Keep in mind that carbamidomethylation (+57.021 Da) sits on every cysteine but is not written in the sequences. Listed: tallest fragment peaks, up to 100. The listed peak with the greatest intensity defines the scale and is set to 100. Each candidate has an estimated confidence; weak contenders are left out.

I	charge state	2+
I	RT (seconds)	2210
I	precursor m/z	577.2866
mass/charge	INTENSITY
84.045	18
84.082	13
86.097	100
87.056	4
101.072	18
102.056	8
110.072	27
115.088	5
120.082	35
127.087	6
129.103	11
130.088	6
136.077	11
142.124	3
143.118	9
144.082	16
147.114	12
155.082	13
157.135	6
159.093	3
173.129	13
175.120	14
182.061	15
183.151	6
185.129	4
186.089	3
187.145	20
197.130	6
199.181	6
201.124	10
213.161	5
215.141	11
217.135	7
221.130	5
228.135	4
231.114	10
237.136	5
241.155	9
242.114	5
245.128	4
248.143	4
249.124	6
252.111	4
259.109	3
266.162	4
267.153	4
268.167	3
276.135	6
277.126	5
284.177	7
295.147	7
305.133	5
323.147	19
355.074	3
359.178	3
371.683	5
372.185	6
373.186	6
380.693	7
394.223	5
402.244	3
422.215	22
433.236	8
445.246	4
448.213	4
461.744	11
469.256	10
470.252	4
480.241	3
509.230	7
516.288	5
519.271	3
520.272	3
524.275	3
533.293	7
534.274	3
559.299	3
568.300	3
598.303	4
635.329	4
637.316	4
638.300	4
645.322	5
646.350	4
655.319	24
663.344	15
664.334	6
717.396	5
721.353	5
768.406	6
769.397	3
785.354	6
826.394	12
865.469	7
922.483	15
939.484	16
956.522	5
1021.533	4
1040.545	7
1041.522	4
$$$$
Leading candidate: (+27.99)-LVQFETNM(+15.99)K
Confidence: very low, 30%
Observed mass: 1152.559 Da
Peak identities:
Imm-L/I 86.097
Imm-F 120.082
Imm-Q 101.072
Imm-E-H2O 84.045
Imm-K-NH3 84.082
y1+ 147.114
y1-H2O+ 129.103
b2+ 241.155
Imm-E 102.056
y4+ 509.230
y1-NH3+ 130.088
y6+ 785.354
b4+ 516.288
y6-CH4SO+ 721.353
b5+ 645.322
y2-NH3+ 277.126
a2+ 213.161
Imm-N 87.056

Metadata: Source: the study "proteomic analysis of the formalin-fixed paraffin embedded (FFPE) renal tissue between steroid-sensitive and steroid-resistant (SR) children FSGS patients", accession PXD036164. Sample from Homo sapiens. Experimental condition: material: kidney biopsy, formalin-fixed paraffin-embedded; clinical group: focal segmental glomerulosclerosis (children). Proteolysis was carried out with trypsin. Instrument: Q Exactive HF; fragmentation: HCD.